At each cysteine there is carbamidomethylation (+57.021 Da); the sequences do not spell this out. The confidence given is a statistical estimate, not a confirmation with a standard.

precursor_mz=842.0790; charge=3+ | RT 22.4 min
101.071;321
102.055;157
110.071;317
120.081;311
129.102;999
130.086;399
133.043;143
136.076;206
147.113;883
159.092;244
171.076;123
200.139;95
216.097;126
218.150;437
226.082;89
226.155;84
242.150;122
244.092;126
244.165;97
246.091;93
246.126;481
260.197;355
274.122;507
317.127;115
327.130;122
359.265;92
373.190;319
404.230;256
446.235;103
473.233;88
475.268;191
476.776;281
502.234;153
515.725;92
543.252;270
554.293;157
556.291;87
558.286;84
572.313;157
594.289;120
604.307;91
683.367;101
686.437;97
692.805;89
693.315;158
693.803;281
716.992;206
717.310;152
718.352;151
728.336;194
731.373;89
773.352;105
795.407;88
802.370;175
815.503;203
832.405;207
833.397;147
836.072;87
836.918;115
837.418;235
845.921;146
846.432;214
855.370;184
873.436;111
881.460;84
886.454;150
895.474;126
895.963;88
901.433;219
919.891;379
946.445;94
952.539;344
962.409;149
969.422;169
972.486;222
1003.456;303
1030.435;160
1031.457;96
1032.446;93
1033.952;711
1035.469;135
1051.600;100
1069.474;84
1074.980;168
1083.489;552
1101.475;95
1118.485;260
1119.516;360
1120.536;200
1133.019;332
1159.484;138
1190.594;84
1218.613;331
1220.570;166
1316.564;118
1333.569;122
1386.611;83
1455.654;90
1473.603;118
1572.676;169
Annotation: y1 +K at 147.11, y2 +I at 260.20, y3 +V at 359.27, y6 +VEV at 686.44, y8 +HE at 952.54, y8++ at 476.78, y9 +V at 1051.60, y13++ at 683.37, b5 at 543.25, b7 +TE at 773.35, b9 +QE at 1030.44, b9++ at 515.73, b10 +E at 1159.48, b14 at 1473.60, b15 +V at 1572.68, b16++ +H at 855.37, b17++ +E at 919.89, b18++ +V at 969.42, b19++ +E at 1033.95, b20++ +V at 1083.49, b21++ +V at 1133.02, y1-NH3 at 130.09, b20-NH3++ at 1074.98, a2 at 129.10, p-H2O+++ at 836.07, int(EGG-H2O) at 226.08, int(EGG) at 244.09, imm Q at 101.07, imm E at 102.06, imm H at 110.07
Candidate peptides:
  VGDRN(deam)TEQEEGGEAVHEVEVVIK: highly likely, 95%
Protein: Coagulation factor X (F10, P00742) | Residues: 288-310 | Species: Homo sapiens | Precursor neutral mass: 2523.215 Da | Order taken from the database: V1-N5, T6-E7, Q8-E9, G11-A14

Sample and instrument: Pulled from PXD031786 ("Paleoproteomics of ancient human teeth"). The sample under study is from Homo sapiens. Sample details: material: ancient tooth. The digesting enzyme was trypsin. MS/MS acquired on Orbitrap Exploris 480.